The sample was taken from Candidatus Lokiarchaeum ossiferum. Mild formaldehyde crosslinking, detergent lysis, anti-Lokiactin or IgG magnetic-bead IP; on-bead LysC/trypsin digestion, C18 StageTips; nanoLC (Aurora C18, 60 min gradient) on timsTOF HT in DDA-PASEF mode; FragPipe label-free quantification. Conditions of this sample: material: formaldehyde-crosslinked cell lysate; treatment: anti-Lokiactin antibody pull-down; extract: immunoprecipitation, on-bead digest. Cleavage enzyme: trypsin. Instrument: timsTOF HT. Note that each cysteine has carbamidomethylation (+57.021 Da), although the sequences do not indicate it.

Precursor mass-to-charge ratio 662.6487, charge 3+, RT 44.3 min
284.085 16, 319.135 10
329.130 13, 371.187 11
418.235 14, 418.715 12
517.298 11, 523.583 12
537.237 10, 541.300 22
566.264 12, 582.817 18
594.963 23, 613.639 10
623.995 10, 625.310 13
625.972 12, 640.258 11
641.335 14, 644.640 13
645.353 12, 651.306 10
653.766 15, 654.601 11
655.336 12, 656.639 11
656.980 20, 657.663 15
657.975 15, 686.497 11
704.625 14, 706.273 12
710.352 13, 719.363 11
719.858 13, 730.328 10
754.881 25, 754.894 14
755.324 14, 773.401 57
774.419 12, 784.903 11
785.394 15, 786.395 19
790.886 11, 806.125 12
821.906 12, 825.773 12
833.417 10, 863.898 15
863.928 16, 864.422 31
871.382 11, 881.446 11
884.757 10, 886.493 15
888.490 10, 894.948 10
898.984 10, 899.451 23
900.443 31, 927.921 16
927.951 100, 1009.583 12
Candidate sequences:
* MGASMDLQEHLPDVDTVK	fairly high
Calculated mass: 1984.9234 Da; Precursor error: +0.4 ppm; Bonds covered: 6 of 17; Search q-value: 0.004; Species: Candidatus Lokiarchaeum; Neutral mass: 1984.924 Da; Order not shown by the fragments: S4-M5, D6-H10, P12-K18
Assigned peaks: 329.130 (b4-18) | 656.639 (precursor-18^3) | 656.980 (precursor-17^3) | 754.881 (y13^2) | 773.401 (y7) | 863.928 (y15^2) | 864.422 (y15^2 iso1) | 886.493 (y8) | 899.451 (y16^2) | 927.951 (y17^2)